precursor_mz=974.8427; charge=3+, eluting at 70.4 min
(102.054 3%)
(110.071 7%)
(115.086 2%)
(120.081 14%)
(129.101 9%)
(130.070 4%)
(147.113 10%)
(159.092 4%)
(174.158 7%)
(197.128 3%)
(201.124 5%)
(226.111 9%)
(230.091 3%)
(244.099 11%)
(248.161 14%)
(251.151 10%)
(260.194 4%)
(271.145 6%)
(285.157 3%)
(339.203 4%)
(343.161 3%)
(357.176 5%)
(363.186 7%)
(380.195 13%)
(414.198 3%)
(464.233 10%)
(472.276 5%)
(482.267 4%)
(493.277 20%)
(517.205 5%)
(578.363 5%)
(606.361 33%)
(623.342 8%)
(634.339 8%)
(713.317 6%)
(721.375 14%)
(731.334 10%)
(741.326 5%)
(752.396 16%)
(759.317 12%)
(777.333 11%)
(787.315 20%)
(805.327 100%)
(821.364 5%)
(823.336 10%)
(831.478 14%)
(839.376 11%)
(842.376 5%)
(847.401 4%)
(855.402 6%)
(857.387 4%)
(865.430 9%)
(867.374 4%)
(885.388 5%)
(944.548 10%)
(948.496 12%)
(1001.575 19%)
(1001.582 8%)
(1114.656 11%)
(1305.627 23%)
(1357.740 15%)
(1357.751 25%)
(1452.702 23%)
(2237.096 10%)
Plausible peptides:
#1 LHEILPQLGINEIFGDNANLSGITN[Deamidated]TK - almost certain, 99%
Chemical formula: C129H208N34O43
Error: -2.5 ppm
Cleavages seen: 18 of 26
Order not shown by the fragments: L1-H2, P6-Q7, N11-E12, G15-A18, N19-L20, G22-I23
Ions assigned:
* 606.361 = b_5
* 1357.751 = b_12
* 1305.627 = y_13
* 1452.702 = y_14
* 493.277 = b_4
* 1001.575 = b_9
* 721.375 = y_7
* 831.478 = b_7
* 248.161 = y_2
* 120.081 = immonium F
* 380.195 = b_3
* 948.496 = y_9
* 1114.656 = b_10
* 464.233 = y_4
* 251.151 = b_2
* 147.113 = y_1
* 944.548 = b_8
* 129.101 = y_1-H2O
* 634.339 = y_6
* 110.071 = immonium H
* 363.186 = y_3
* 578.363 = a_5
* 357.176 = INE internal
* 201.124 = LS internal
* 339.203 = LPQ internal
* 414.198 = GINE internal
* 285.157 = GIN internal
* 102.054 = immonium E

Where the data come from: The enzyme used for digestion was trypsin.